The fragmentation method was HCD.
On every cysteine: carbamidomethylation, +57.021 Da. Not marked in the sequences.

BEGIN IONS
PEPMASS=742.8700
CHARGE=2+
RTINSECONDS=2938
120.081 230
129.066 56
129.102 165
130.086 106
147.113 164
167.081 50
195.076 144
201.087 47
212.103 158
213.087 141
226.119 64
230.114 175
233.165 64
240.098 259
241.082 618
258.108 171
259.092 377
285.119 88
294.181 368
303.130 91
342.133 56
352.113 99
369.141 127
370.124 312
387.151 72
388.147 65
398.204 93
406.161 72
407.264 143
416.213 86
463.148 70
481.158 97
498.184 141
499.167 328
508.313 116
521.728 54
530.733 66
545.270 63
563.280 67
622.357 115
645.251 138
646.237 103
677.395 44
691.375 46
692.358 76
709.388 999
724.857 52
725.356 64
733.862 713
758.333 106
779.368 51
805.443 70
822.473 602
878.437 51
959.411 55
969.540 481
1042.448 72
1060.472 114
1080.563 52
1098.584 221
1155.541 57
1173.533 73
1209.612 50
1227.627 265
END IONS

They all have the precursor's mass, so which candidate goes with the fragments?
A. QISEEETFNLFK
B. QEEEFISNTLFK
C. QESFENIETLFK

Answer: B

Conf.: almost certain
What each peak is:
120.081 → imm F
129.102 → y1-H2O
130.086 → y1-NH3
147.113 → y1
230.114 → a2
240.098 → b2-H2O
241.082 → b2-NH3
258.108 → b2
259.092 → int EE
285.119 → int SNT-H2O
294.181 → y2
303.130 → int SNT
369.141 → b3-H2O
370.124 → b3-NH3
387.151 → b3
406.161 → int EEF
407.264 → y3
416.213 → int ISNT
498.184 → b4-H2O
499.167 → b4-NH3
508.313 → y4
622.357 → y5
645.251 → b5-H2O
646.237 → b5-NH3
691.375 → y6-H2O
692.358 → y6-NH3
709.388 → y6
733.862 → prec-H2O^2
758.333 → b6-H2O
805.443 → y7-NH3
822.473 → y7
959.411 → b8-H2O
969.540 → y8
1080.563 → y9-H2O
1098.584 → y9
1173.533 → b10-H2O
1209.612 → y10-H2O
1227.627 → y10